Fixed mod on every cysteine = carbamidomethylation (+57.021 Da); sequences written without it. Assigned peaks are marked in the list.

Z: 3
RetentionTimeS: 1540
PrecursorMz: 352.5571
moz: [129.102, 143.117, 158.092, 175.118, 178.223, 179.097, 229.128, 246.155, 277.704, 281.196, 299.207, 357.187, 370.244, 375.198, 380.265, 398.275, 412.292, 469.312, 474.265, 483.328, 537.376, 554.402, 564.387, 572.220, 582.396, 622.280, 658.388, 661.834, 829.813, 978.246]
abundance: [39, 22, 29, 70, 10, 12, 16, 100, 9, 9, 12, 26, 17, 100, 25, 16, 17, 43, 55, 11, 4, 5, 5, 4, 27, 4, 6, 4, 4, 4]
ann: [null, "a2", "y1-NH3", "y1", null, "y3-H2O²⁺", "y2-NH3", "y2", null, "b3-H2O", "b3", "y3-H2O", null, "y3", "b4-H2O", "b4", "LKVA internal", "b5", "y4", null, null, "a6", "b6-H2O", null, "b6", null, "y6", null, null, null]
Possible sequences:
- GLKVALVEAR (confident)
Modifications: none; Elemental formula: C47H86N14O13; Theoretical neutral mass: 1054.6499 Da; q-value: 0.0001; Source protein: Glycerol-3-phosphate dehydrogenase (MSMEG_1736, A0QT70); Taxon: Mycolicibacterium smegmatis; Residues whose order the peaks leave open: G1-K3

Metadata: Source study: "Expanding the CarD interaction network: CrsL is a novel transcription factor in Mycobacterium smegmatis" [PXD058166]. Source species: Mycolicibacterium smegmatis. The sample: material: cells; genotype: ApeB-FLAG; treatment: anhydrotetracycline induction; dose: 10 ng/mL anhydrotetracycline; time: stationary phase (24 h); medium: Middlebrook 7H9 with 0.2% glycerol and 0.05% Tween 80; extract: anti-FLAG immunoprecipitation eluate. Digestion of the proteins employed trypsin. Instrument: Orbitrap Fusion Lumos; fragmentation: HCD.